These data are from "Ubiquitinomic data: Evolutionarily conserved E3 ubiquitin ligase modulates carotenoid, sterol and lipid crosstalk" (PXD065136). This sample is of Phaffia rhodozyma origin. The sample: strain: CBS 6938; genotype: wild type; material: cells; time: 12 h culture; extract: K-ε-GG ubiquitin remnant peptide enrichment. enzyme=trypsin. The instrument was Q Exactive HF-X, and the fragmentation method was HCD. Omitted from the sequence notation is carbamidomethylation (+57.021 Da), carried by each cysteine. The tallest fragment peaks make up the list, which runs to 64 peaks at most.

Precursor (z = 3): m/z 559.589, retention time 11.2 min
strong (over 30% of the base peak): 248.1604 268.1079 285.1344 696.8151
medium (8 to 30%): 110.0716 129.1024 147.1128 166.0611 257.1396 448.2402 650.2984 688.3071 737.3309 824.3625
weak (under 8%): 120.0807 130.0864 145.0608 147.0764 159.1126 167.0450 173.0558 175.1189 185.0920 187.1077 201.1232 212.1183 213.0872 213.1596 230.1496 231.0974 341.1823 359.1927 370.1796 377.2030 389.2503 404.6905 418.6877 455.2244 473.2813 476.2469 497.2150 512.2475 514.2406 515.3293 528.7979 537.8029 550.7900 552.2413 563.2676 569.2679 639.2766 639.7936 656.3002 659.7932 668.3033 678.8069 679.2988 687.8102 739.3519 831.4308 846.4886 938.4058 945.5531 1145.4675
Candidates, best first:
* FHPDK(gg)NSSSDAETK [firm]
Elemental formula: C69H105N21O28 | Calculated mass: 1675.7438 Da | Share of listed intensity explained: 70% | Bond coverage: 11 of 13 | Protein match: Molecular chaperone (DnaJ superfamily) (A0A0F7SR43) | Neutral mass: 1675.745 Da
Fragment assignments: 147.1128 is y1, 248.1604 is y2, 377.2030 is y3, 448.2402 is y4, 563.2676 is y5, 650.2984 is y6, 737.3309 is y7, 824.3625 is y8, 938.4058 is y9, 696.8151 is y12^2, 285.1344 is b2, 497.2150 is b4, 739.3519 is b5, 370.1796 is b5^2, 129.1024 is y1-H2O, 130.0864 is y1-NH3, 230.1496 is y2-H2O, 359.1927 is y3-H2O, 687.8102 is y12-H2O^2, 688.3071 is y12-NH3^2, 418.6877 is b6-NH3^2, 257.1396 is a2, 185.0920 is int. PD-CO, 213.0872 is int. PD, 231.0974 is int. ET, 455.2244 is int. PDK(gg), 569.2679 is int. PDK(gg)N, 656.3002 is int. PDK(gg)NS, 110.0716 is imm(H), 120.0807 is imm(F)